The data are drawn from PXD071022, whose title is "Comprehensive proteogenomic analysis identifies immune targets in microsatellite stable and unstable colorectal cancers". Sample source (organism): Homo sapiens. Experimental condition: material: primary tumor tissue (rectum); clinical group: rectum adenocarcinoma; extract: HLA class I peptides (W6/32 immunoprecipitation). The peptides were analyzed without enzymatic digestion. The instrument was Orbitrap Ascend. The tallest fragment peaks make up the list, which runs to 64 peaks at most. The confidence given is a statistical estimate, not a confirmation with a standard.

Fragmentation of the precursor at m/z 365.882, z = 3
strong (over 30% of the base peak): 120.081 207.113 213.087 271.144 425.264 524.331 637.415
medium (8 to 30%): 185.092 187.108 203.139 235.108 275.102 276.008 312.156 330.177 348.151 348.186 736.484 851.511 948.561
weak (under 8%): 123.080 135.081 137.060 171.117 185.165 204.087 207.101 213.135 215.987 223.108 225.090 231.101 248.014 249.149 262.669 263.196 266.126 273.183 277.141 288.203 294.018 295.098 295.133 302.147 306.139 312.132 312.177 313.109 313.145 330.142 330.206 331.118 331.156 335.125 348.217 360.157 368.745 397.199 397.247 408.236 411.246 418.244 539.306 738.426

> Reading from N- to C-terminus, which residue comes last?
That is leucine or isoleucine (L/I).

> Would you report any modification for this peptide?
No, there is none to report.

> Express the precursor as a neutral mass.
With 1.00728 as the proton mass, (m/z − 1.00728) × 3 = 1094.624 Da.

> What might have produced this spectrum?
* FPDVLVHRL (almost certain, 99%)

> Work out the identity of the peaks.
288.203 = y2, 425.264 = y3, 213.135 = y3²⁺, 524.331 = y4, 262.669 = y4²⁺, 637.415 = y5, 736.484 = y6, 368.745 = y6²⁺, 851.511 = y7, 948.561 = y8, 360.157 = b3, 408.236 = y3-NH3, 185.092 = internal-PD-CO, 213.087 = internal-PD, 312.156 = internal-PDV, 120.081 = Imm-F